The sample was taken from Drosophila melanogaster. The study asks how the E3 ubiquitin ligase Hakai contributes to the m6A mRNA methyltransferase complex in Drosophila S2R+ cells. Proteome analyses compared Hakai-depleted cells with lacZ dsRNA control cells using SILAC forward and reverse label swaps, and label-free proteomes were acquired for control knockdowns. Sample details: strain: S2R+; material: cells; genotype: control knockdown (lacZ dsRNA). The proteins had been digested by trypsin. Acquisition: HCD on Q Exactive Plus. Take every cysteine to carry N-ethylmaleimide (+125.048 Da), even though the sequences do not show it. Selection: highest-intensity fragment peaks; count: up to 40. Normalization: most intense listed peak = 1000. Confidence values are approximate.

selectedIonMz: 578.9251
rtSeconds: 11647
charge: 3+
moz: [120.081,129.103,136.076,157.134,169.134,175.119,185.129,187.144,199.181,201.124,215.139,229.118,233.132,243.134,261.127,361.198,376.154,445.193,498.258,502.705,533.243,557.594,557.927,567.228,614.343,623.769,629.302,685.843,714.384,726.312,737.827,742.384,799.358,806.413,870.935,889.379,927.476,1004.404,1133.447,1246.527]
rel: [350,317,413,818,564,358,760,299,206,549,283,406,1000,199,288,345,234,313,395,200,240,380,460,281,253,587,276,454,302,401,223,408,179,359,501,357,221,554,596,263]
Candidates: {"M(ox)LDILEDYCHWR": "confident"}
Modifications: oxidation on M1
Formula: C77H111N19O23S2
Calculated monoisotopic mass: 1733.7542 Da
Species: Drosophila melanogaster
Observed mass: 1733.753 Da
Order not shown by the fragments: M1-L2
Marked peaks: 233.132 [a2], 1133.447 [y7], 623.769 [y8++], 1004.404 [y6], 201.124 [int LD-CO], 557.927 [prec-CH4SO+++ iso1], 136.076 [immonium Y], 229.118 [int LD], 726.312 [y4], 498.258 [y3], 557.594 [prec-CH4SO+++], 175.119 [y1], 889.379 [y5], 361.198 [y2], 445.193 [y5++], 261.127 [b2], 215.139 [int LE-CO], 567.228 [y7++], 1246.527 [y8], 376.154 [b3], 737.827 [y10++], 502.705 [y6++], 243.134 [int LE]